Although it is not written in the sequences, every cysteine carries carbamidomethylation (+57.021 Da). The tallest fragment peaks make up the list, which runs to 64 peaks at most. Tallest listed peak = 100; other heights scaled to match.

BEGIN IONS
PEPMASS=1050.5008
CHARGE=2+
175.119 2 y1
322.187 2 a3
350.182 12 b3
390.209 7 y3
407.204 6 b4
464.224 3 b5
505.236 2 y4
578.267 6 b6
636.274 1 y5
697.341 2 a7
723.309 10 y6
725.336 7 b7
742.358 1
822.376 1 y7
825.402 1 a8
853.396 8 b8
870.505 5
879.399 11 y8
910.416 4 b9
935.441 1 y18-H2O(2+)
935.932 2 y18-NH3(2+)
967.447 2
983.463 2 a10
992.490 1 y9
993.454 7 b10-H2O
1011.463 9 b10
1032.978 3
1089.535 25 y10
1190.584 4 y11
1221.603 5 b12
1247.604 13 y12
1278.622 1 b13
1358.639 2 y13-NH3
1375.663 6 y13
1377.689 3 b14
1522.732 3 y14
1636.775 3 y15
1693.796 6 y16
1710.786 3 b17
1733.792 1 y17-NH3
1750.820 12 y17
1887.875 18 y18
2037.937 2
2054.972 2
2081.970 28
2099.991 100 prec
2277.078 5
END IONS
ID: (+27.99)-AIHGGNFQGTPIGVSMDNTR
Est. probability: 0.85
Formula: C88H138N28O30S
Calculated mass: 2098.9854 Da
Precursor mass error: +0.8 ppm
Intensity explained: 87%
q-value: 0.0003
Precursor neutral mass: 2098.987 Da
Stretches of unproven order: A1-I2, N18-T19

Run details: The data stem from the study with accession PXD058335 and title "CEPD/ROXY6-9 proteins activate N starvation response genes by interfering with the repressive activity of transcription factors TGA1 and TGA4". Species: Arabidopsis thaliana. The sample: strain: Col-0; material: root; treatment: biotin 150 µM, 1 h; extract: streptavidin pull-down of biotinylated proteins. Protein digestion was performed with trypsin. Instrument = Q Exactive HF. Peaks come from MaxQuant's processed lists, in which most multiply charged fragments are given as 1+.